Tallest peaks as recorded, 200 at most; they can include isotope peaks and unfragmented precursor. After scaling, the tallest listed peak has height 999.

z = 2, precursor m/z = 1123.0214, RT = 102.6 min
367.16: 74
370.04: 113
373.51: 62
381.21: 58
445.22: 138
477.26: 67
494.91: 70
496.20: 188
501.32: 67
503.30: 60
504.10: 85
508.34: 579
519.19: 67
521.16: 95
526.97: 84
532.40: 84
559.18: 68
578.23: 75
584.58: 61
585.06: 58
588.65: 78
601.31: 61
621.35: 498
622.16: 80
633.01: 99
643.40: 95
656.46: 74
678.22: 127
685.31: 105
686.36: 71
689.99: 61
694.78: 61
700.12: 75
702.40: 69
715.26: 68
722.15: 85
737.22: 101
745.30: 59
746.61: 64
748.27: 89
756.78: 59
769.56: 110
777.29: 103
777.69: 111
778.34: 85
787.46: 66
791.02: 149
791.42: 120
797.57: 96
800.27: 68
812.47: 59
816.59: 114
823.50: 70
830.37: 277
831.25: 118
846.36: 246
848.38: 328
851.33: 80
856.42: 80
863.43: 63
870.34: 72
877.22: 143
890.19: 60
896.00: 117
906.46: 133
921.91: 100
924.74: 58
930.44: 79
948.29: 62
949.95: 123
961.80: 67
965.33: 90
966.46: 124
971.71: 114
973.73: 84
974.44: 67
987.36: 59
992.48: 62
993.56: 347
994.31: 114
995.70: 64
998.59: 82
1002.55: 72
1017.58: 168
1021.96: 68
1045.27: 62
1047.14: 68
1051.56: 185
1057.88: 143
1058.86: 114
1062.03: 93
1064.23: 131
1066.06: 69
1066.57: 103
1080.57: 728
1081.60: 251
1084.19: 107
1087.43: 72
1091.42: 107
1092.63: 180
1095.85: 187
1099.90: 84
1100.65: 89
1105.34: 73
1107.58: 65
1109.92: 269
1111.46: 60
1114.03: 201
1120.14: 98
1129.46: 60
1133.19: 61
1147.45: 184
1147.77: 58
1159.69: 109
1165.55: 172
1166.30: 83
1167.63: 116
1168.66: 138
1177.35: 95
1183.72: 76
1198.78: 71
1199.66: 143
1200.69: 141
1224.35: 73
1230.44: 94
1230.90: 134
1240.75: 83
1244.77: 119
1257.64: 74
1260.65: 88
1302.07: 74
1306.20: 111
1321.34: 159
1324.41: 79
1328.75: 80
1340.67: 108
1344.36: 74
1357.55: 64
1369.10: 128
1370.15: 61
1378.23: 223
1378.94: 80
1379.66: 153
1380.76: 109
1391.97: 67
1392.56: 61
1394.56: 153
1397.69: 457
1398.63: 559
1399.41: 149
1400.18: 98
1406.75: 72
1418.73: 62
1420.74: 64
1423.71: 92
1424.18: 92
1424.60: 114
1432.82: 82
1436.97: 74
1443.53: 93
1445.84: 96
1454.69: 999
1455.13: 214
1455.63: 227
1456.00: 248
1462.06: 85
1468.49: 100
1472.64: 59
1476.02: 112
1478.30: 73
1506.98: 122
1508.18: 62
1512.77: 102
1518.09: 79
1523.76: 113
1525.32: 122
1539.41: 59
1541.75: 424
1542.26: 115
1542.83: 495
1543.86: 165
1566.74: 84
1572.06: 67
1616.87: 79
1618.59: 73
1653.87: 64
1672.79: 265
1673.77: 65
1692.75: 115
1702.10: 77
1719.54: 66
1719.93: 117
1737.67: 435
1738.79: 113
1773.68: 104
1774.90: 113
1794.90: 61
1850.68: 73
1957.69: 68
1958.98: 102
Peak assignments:
508.34 y4
621.35 y5 +I
906.46 y8 +EGV
993.56 y9 +S
1080.57 y10 +S
1397.69 y13 +PGY
1454.69 y14 +G
1541.75 y15 +S
1672.79 y16 +M
791.42 b8
848.38 b9 +G
1002.55 b11 +PG
1165.55 b12 +Y
1468.49 b15 +SSE
1737.67 b18 +GVI
1794.90 b19 +G
702.40 y6-H2O
1379.66 y13-H2O
1523.76 y15-H2O
830.37 b9-H2O
1147.45 b12-H2O
974.44 a11
1114.03 precursor-H2O 2+
622.16 y5 M+1
831.25 b9-H2O M+1
1081.60 y10 M+1
1380.76 y13-H2O M+1
1673.77 y16 M+1
1738.79 b18 M+1
Shortlist:
#1 GLGEDTMSGPGYSSEGVIGYLR | 99%
Modified residues: none | Chemical formula: C96H149N25O35S | Theoretical neutral mass: 2244.0369 Da | Mass error: -3.8 ppm | Backbone bonds with an ion: 12 of 21 | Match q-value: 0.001 | From protein: Chloroplast light harvesting protein (AB1Y20_004075, A0AB34J8U7) | Residues: 54-75 | Specificity: one end was not made by the enzyme

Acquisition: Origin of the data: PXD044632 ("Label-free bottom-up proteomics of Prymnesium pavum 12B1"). The specimen is from Prymnesium parvum. Conditions of this sample: strain: 12B1; material: lyophilized cell pellet; extract: tryptic peptides (urea/SDS lysate). Cleaved with trypsin. Mass spectrometer: Orbitrap Fusion. Fragmentation method: CID. Fragments were measured at unit resolution, so match them within 0.5 m/z.